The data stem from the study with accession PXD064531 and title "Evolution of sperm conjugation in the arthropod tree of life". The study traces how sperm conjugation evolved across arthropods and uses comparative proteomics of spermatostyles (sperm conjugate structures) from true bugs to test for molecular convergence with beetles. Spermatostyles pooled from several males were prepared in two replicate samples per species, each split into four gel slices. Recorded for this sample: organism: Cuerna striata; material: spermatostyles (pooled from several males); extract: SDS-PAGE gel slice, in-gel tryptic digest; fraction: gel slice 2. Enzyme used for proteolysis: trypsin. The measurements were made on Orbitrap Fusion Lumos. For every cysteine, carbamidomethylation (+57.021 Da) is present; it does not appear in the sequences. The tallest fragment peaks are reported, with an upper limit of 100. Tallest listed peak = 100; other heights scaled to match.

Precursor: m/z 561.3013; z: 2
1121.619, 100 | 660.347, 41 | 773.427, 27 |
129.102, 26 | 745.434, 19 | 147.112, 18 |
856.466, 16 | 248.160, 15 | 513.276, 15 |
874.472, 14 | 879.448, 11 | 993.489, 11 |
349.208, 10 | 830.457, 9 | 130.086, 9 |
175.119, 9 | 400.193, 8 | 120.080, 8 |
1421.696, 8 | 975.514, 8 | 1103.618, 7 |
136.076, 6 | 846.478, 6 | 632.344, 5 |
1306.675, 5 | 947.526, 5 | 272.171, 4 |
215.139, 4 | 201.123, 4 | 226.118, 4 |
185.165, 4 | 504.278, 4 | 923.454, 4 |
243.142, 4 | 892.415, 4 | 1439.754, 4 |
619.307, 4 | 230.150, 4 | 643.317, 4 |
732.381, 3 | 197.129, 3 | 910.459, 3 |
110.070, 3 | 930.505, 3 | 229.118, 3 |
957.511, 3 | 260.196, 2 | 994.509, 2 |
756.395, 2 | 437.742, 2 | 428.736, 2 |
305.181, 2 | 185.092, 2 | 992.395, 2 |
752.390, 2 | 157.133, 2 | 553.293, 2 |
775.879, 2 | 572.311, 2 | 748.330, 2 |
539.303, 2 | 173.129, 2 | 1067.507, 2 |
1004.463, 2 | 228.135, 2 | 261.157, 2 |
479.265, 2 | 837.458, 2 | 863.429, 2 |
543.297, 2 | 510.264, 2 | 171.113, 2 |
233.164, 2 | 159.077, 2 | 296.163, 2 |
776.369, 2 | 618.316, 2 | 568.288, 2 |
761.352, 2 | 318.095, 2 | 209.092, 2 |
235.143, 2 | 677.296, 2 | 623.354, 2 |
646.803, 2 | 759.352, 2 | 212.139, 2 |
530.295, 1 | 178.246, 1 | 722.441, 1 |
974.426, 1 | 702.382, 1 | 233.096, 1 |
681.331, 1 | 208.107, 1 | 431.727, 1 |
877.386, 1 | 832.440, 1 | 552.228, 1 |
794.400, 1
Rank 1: KNFIDTVER
Match confidence: 90%
Calculated mass: 1120.5877 Da; Matched intensity: 10%; Backbone bonds with an ion: 6 of 8; Order not shown by the fragments: T6-E8
What each peak is: y7 (879.45); y8 (993.49); y1 (175.12); immonium F (120.08); b2-NH3 (226.12); y4 (504.28); b2 (243.14); y5 (619.31); y6 (732.38); b5 (618.32)
Likely also present: RQDIFITTK (2+), giving y1 (147.11); y2 (248.16); b3 (400.19); b4 (513.28); y6 (722.44); b6 (773.43); y7 (837.46); b7 (874.47); b8 (975.51)